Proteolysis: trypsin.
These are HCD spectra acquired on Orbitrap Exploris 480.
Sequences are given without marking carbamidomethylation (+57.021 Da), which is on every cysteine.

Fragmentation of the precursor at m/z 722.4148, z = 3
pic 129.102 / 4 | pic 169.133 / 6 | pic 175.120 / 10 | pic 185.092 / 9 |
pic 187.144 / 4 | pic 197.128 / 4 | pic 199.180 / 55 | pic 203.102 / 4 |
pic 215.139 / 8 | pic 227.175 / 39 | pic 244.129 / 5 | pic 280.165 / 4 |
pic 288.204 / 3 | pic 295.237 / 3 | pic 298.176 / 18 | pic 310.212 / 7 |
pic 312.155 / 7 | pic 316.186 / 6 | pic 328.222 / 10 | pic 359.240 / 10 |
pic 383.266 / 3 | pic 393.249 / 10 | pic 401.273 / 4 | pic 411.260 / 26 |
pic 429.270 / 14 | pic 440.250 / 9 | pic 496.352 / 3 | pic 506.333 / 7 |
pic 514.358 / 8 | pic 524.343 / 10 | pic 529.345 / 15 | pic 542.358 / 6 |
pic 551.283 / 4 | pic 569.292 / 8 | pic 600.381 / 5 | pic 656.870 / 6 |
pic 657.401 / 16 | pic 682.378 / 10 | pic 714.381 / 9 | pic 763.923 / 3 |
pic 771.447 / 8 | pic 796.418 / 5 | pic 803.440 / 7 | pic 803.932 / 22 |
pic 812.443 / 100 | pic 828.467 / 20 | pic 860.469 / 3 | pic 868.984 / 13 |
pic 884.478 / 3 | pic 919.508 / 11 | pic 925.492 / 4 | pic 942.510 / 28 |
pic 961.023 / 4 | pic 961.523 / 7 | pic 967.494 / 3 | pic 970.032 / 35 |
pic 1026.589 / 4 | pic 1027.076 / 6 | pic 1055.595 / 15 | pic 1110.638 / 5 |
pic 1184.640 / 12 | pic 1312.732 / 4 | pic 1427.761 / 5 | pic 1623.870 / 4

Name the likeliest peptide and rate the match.
ILTTLPVDKEINGNGAGIAIR (secure, 99%)

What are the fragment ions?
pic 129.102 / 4 n/a | pic 169.133 / 6 int PV-CO | pic 175.120 / 10 y(1) | pic 185.092 / 9 int TT-H2O |
pic 187.144 / 4 int LT-CO | pic 197.128 / 4 int PV | pic 199.180 / 55 a(2) | pic 203.102 / 4 int TT |
pic 215.139 / 8 int LT | pic 227.175 / 39 b(2) | pic 244.129 / 5 int DK | pic 280.165 / 4 n/a |
pic 288.204 / 3 y(2) | pic 295.237 / 3 n/a | pic 298.176 / 18 int LTT-H2O | pic 310.212 / 7 b(3)-H2O |
pic 312.155 / 7 int PVD | pic 316.186 / 6 int LTT | pic 328.222 / 10 b(3) | pic 359.240 / 10 y(3) |
pic 383.266 / 3 n/a | pic 393.249 / 10 n/a | pic 401.273 / 4 a(4) | pic 411.260 / 26 b(4)-H2O |
pic 429.270 / 14 b(4) | pic 440.250 / 9 int PVDK | pic 496.352 / 3 n/a | pic 506.333 / 7 n/a |
pic 514.358 / 8 a(5) | pic 524.343 / 10 b(5)-H2O | pic 529.345 / 15 y(5) | pic 542.358 / 6 b(5) |
pic 551.283 / 4 n/a | pic 569.292 / 8 int PVDKE | pic 600.381 / 5 y(6) | pic 656.870 / 6 y(13)++ |
pic 657.401 / 16 y(7) | pic 682.378 / 10 int PVDKEI | pic 714.381 / 9 y(14)++ | pic 763.923 / 3 y(15)++ |
pic 771.447 / 8 y(8) | pic 796.418 / 5 n/a | pic 803.440 / 7 y(16)-H2O++ | pic 803.932 / 22 y(16)-NH3++ |
pic 812.443 / 100 y(16)++ | pic 828.467 / 20 y(9) | pic 860.469 / 3 y(17)-NH3++ | pic 868.984 / 13 y(17)++ |
pic 884.478 / 3 n/a | pic 919.508 / 11 y(18)++ | pic 925.492 / 4 y(10)-NH3 | pic 942.510 / 28 y(10) |
pic 961.023 / 4 y(19)-H2O++ | pic 961.523 / 7 y(19)-NH3++ | pic 967.494 / 3 n/a | pic 970.032 / 35 y(19)++ |
pic 1026.589 / 4 n/a | pic 1027.076 / 6 n/a | pic 1055.595 / 15 y(11) | pic 1110.638 / 5 b(10) |
pic 1184.640 / 12 y(12) | pic 1312.732 / 4 y(13) | pic 1427.761 / 5 y(14) | pic 1623.870 / 4 y(16)